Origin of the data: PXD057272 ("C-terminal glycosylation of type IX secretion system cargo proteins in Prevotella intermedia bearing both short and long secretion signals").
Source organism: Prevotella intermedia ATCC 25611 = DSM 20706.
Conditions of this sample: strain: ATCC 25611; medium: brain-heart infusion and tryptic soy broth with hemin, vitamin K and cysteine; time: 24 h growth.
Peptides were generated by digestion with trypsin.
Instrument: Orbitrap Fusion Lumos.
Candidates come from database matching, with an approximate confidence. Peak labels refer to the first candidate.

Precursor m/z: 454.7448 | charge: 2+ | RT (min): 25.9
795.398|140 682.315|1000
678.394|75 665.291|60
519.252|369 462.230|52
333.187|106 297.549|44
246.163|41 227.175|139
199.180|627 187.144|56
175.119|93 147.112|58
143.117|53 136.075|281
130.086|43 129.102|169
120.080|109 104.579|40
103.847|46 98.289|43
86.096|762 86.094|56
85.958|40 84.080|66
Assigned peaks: {"86.096": "immonium L/I", "136.075": "immonium Y", "175.119": "y1", "199.180": "a2", "227.175": "b2", "333.187": "y3", "462.230": "y4", "519.252": "y5", "665.291": "y6-NH3", "682.315": "y6", "795.398": "y7"}
Candidate sequences:
1. LLYGEGTR, probability 99%
Chemical formula: C40H65N11O13
Matched intensity: 79%
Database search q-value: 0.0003
Precursor neutral mass: 907.475 Da
Stretches of unproven order: G6-T7